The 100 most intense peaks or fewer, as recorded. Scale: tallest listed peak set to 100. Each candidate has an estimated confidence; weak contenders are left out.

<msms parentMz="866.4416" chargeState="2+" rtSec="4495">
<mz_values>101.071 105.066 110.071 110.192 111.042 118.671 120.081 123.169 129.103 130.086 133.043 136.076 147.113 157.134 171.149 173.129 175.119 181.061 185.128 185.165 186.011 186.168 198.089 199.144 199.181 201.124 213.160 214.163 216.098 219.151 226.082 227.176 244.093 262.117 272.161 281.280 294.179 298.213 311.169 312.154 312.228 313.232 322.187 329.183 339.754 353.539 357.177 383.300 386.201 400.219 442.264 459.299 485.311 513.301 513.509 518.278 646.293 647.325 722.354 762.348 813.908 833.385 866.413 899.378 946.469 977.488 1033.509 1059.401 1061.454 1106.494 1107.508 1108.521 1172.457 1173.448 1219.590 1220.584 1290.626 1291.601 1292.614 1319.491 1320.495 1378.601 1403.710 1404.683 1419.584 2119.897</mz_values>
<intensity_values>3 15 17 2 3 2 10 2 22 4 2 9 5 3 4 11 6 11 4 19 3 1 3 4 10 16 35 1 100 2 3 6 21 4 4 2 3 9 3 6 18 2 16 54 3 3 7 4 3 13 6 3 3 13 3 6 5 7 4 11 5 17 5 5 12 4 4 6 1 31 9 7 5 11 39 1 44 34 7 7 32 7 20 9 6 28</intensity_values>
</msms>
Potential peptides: {"SQIIALC(cam)LADEEELK": "99%"}
Modified residues: carbamidomethylation on C7 | Theoretical neutral mass: 1730.8761 Da | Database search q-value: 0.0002 | Precursor neutral mass: 1730.869 Da | Residues whose order the peaks leave open: S1-Q2, E12-L14
Fragment matches: 216.098 b2; 329.183 b3; 1290.626 y11; 1219.590 y10; 1106.494 y9; 129.103 y1-18; 1403.710 y12; 833.385 y7; 513.301 b5; 946.469 y8; 762.348 y6; 199.181 internal-II-28; 298.213 internal-IIA; 647.325 y5; 442.264 b4; 227.176 internal-II; 312.154 b3-17; 518.278 y4; 147.113 y1; 813.908 y14-18^2; 185.128 internal-IA; 130.086 y1-17; 198.089 b2-18; 157.134 internal-IA-28; 101.071 imm. Q; 311.169 b3-18; 133.043 imm. C(cam); 1220.584 y10 M+1

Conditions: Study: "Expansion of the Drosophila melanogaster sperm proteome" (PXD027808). Taxonomy: Drosophila melanogaster. Experimental condition: strain: w1118; material: sperm from seminal vesicles; time: 7 days old; medium: cornmeal medium. Protease: trypsin. Instrument = Q Exactive.